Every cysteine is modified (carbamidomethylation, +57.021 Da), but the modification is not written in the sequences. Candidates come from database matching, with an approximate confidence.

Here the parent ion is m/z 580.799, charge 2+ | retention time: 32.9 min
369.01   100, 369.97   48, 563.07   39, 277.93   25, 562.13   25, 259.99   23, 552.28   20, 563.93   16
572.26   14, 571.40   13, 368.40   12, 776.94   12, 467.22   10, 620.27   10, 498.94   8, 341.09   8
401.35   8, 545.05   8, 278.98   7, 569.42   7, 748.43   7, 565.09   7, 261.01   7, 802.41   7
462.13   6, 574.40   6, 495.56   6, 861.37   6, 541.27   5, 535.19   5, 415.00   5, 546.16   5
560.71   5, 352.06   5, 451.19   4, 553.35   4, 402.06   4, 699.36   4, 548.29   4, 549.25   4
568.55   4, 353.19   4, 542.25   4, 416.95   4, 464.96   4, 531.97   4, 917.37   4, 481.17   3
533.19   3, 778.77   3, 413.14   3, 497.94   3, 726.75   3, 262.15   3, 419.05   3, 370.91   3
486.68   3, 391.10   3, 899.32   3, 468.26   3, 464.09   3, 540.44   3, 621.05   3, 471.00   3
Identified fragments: {"y3+ +ESR": 391.10, "y4+ +A": 462.13, "y6+ +SA": 620.27, "y7+ +Q": 748.43, "y8+ +L": 861.37, "y10++ +IE": 552.28, "b4+": 413.14, "b5+ +Q": 541.27, "b7+ +SA": 699.36, "b9+ +AE": 899.32}
Proposed sequence: GIELQSAAESR (confidence 45%); alternatively GLELQSAAESR (confidence 45%)

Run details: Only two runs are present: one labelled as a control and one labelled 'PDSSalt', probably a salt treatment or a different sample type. The peptides result from digestion with trypsin. Fragmentation: CID. Expect fragment mass errors of up to 0.5 m/z.